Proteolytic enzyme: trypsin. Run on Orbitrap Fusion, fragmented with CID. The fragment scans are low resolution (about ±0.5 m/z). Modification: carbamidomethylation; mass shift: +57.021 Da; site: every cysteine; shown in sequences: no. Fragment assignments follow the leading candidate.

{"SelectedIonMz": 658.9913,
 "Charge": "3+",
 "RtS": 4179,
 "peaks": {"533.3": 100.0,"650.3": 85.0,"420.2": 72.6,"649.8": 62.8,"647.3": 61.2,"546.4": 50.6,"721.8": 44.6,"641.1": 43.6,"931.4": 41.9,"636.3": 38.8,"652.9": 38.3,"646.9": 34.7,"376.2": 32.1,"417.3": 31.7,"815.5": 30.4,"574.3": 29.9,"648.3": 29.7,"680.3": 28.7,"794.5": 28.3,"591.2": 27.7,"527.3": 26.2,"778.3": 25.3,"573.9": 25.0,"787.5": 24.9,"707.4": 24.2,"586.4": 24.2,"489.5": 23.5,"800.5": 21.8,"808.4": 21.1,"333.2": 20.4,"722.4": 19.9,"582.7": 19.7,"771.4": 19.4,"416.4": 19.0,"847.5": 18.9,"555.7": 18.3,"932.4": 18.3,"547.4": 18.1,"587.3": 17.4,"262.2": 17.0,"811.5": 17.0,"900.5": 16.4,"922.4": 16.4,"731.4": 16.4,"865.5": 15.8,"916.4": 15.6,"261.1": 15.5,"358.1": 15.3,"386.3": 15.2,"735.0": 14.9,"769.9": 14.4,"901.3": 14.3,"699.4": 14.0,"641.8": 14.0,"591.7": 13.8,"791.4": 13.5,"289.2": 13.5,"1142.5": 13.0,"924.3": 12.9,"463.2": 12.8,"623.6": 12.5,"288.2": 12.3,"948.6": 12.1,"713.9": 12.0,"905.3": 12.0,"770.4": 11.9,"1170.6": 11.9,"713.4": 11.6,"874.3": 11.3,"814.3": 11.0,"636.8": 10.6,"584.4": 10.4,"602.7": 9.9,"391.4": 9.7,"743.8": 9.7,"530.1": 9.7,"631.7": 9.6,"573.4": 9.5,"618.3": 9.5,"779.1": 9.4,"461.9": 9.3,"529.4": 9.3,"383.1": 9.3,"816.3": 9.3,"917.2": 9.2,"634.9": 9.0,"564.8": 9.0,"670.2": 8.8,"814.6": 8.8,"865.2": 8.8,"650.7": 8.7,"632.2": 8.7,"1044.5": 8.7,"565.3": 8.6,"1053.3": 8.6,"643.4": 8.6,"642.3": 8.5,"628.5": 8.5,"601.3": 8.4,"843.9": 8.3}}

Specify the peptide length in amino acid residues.
17 residues long.

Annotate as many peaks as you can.
262.2 (y2); 333.2 (y3); 420.2 (y4); 533.3 (y5); 680.3 (y6); 794.5 (y7); 922.4 (y8); 461.9 (y8(2+)); 647.3 (y11(2+)); 808.4 (y14(2+)); 931.4 (y16(2+)); 811.5 (b7); 924.3 (b8); 527.3 (b9(2+)); 591.2 (b10(2+)); 721.8 (b12(2+)); 778.3 (b13(2+)); 652.9 (parent-H2O(3+))

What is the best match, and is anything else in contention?
  IVM[Oxidation]HQGELEQNFLSASR (0.99)